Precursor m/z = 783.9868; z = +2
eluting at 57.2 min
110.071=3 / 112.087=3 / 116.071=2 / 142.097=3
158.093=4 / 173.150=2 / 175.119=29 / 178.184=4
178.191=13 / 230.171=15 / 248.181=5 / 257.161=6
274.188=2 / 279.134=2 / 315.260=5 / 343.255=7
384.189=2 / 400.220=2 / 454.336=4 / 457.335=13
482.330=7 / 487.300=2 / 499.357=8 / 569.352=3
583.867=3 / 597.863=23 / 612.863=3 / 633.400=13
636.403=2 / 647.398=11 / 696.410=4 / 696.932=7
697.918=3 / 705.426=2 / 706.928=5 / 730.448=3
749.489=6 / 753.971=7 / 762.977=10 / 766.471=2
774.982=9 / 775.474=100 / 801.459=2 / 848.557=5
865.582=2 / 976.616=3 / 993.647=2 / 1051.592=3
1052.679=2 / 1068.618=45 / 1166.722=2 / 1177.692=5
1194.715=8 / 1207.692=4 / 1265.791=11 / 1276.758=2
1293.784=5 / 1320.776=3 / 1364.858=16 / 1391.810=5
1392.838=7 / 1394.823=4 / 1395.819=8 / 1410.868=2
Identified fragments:
- Imm-R-NH3, 112.087
- y1-NH3, 158.093
- y1, 175.119
- cleaved tag, 230.171
- y2-NH3, 257.161
- y2, 274.188
- a1, 315.260
- b1, 343.255
- b2-NH3, 482.330
- y5, 487.300
- b2, 499.357
- b9²⁺, 569.352
- b10²⁺, 597.863
- y12²⁺, 612.863
- b4-NH3, 636.403
- b11²⁺, 647.398
- b12²⁺, 696.932
- b5-NH3, 749.489
- p-H2O²⁺, 774.982
- p-NH3²⁺, 775.474
- y8, 801.459
- b6-NH3, 848.557
- b6, 865.582
- b7-NH3, 976.616
- b7, 993.647
- y11-NH3, 1051.592
- y11, 1068.618
- a10, 1166.722
- b10-NH3, 1177.692
- b10, 1194.715
- y12-NH3, 1207.692
- a11, 1265.791
- b11-NH3, 1276.758
- b11, 1293.784
Likeliest peptide: (+229.16)-LRPGIVQSGGVVR
Confidence in the match: very strong
Not ruled out: nothing close
Elemental formula: C66[13C]4H124N21[15N]O18
Calculated mass: 1565.9568 Da
Error: +1.4 ppm
Share of listed intensity explained: 70%
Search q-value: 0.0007
Species: Homo sapiens
Precursor neutral mass: 1565.959 Da
Specificity: one end was not made by the enzyme
Residues the ladder does not order: P3-I5

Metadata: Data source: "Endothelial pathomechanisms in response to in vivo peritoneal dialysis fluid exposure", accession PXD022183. Organism of origin: Homo sapiens. Digestion: trypsin. The measurements used Q Exactive as the mass spectrometer and HCD for fragmentation.